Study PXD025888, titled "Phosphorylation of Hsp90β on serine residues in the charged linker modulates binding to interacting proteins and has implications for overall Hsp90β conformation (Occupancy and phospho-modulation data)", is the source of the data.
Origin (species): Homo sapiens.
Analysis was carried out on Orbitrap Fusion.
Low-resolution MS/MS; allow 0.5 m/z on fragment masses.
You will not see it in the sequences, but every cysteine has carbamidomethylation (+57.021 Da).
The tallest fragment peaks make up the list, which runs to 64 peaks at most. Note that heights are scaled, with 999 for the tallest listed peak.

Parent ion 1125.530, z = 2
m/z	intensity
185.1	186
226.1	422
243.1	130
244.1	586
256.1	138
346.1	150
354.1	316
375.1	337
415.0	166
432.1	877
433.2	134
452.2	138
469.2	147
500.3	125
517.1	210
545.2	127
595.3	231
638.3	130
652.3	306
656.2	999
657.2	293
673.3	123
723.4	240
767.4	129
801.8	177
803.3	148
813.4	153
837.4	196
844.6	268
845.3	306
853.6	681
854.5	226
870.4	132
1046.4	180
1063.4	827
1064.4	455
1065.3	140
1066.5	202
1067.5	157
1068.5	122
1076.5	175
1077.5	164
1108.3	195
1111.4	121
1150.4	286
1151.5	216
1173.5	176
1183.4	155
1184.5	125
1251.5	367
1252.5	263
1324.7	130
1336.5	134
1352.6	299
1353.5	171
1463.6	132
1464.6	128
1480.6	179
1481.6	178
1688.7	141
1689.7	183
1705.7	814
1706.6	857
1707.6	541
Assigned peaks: y2 +TK(+8) = 256.1, y5 +PQN = 595.3, y6 +G = 652.3, y7 +A = 723.4, y8 +N = 837.4, y10 +PE = 1063.4, y11 +S = 1150.4, y12 +T = 1251.5, y13 +T = 1352.6, y14 +Q = 1480.6, y16 +PQ = 1705.7, y16 2+ = 853.6, b2 +NE = 244.1, b3 +M = 375.1, b4 +G = 432.1, b5 +I = 545.2, y10-NH3 = 1046.4, y14-NH3 = 1463.6, y16-NH3 = 1688.7, b2-H2O = 226.1, b4-NH3 = 415.0, a5 = 517.1, a8 = 870.4, b4 isotope = 433.2, y10 isotope = 1064.4, y11 isotope = 1151.5, y12 isotope = 1252.5, y13 isotope = 1353.5, y14-NH3 isotope = 1464.6, y14 isotope = 1481.6, y16-NH3 isotope = 1689.7, y16 isotope = 1706.6
Call: NEMGIPQQTTSPENAGPQNTK(+8) (very strong, 99%)
PTMs: a heavy SILAC label on K21
Molecular formula: C85[13C]6H148N26[15N]2O36S
Calculated mass: 2249.0474 Da
Share of listed intensity explained: 61%
Bonds covered: 14 of 20
Precursor neutral mass: 2249.045 Da